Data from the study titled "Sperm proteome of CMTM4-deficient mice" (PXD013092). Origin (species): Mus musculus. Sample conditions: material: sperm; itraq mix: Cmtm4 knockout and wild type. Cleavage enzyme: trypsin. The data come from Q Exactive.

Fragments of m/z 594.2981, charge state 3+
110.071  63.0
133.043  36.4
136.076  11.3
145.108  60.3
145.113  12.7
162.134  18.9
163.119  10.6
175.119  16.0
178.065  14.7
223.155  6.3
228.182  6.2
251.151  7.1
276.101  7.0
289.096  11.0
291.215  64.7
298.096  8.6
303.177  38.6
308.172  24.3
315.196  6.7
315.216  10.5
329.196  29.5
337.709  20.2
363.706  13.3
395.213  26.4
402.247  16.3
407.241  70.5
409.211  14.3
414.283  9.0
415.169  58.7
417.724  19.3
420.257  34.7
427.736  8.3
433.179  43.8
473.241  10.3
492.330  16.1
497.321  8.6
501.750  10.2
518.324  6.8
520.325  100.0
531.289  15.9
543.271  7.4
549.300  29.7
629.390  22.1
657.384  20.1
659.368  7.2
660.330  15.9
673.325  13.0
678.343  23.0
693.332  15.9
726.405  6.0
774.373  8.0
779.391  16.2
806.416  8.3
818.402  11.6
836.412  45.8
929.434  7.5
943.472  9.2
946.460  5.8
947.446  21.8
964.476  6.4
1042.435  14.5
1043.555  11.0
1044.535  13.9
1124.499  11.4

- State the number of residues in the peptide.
  Residue count: 12.

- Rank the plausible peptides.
  #1 [iTRAQ4plex]-YVLHC[Carbamidomethyl]QGTEEEK[iTRAQ4plex] [0.99]

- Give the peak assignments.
  immonium H (110.071), immonium C(cam) (133.043), immonium Y (136.076), cleaved tag (145.108), internal LH-CO (223.155), internal LH (251.151), internal C[Carbamidomethyl]Q (289.096), y1 (291.215), internal HC[Carbamidomethyl] (298.096), b1 (308.172), b4++ (329.196), y2-H2O (402.247), b2 (407.241), b5++ (409.211), y2 (420.257), b6++ (473.241), a3 (492.330), b7++ (501.750), b3 (520.325), y3-H2O (531.289), b8-H2O++ (543.271), y3 (549.300), a4 (629.390), b4 (657.384), y4-H2O (660.330), y4 (678.343), y5 (779.391), y6-H2O (818.402), y6 (836.412), y7-H2O (946.460), y7-NH3 (947.446), y7 (964.476), y8 (1124.499)

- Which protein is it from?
  Eukaryotic peptide chain release factor subunit 1 (Etf1, Q8BWY3), residues 331 to 342.

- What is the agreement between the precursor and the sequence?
  Referenced to the computed m/z of 594.2974, the error is +1.1 ppm.

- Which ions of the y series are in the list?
  y1, y2, y3, y4, y5, y6, y7 and y8.

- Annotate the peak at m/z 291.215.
  The identity of the m/z 291.215 peak is y1: the last residue (K), charge 1+.